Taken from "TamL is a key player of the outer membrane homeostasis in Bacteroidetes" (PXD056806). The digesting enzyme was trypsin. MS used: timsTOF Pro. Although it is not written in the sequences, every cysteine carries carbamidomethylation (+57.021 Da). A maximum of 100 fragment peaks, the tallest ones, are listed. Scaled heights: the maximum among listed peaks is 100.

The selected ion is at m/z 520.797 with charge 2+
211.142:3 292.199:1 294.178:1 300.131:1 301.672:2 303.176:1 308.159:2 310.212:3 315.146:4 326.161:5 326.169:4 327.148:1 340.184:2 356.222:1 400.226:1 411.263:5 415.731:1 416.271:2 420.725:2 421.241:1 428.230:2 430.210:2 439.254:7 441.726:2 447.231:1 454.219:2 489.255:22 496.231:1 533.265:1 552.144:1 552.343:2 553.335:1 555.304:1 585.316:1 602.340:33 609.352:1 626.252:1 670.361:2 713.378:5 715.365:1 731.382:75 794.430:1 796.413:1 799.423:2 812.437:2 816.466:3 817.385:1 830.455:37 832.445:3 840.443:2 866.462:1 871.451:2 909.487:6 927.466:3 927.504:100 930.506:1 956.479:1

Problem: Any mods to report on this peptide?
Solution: Negative.

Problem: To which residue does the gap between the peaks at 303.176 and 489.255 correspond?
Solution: Observed 186.079, residue mass 186.079, matched to tryptophan (W).

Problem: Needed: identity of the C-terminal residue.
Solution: R, arginine.

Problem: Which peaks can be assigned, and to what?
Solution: 927.504 = y7; 731.382 = y5; 830.455 = y6; 602.340 = y4; 489.255 = y3; 439.254 = b4; 909.487 = y7-18; 411.263 = a4; 713.378 = y5-18; 326.169 = internal PVE; 315.146 = internal WQ; 310.212 = b3; 211.142 = b2; 428.230 = internal IWQ; 552.343 = b5; 812.437 = y6-18; 301.672 = y4(2+); 308.159 = internal PVE-18; 292.199 = b3-18; 866.462 = b7; 303.176 = y2; 421.241 = b4-18; 585.316 = y4-17; 415.731 = y6(2+)

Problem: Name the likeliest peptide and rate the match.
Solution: LPVEIWQR
Reliability: 99%

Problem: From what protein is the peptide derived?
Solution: Peptidase M1 membrane alanine aminopeptidase domain-containing protein (SAMN05444388_104142, A0A1M5MDU4), residues 620 to 627 (shared; other genes: 1).

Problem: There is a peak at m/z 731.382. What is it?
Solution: m/z 731.382 = y5; the last 5 residues (EIWQR), charge 1+.